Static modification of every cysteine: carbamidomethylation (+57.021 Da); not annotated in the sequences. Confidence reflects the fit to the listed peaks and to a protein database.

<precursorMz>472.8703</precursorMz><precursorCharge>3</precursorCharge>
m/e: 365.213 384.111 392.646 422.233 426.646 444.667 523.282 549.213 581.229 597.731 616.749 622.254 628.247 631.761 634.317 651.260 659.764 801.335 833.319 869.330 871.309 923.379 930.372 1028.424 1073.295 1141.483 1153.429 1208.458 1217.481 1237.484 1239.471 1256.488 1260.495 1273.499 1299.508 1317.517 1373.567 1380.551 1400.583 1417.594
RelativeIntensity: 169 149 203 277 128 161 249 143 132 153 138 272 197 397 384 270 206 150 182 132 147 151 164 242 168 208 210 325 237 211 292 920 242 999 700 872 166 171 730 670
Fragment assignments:
| m/z | ion |
|---|---|
| 365.21 | y3 +FAK |
| 422.23 | y4 +G |
| 523.28 | y5 +T |
| 1260.50 | y12 |
| 1317.52 | y13 +G |
| 634.32 | y6-NH3 |
| 1299.51 | y13-H2O |
Sequence: VGTSAAPEQTGFAK, carrying an iron(III) ion in place of three protons (+52.911 Da) at an undetermined site
Est. probability: 40%
Not ruled out: none of these (60%)

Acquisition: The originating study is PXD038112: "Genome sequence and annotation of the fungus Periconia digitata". The sample was obtained from Periconia digitata. Enzyme: trypsin. Data acquired on timsTOF Pro.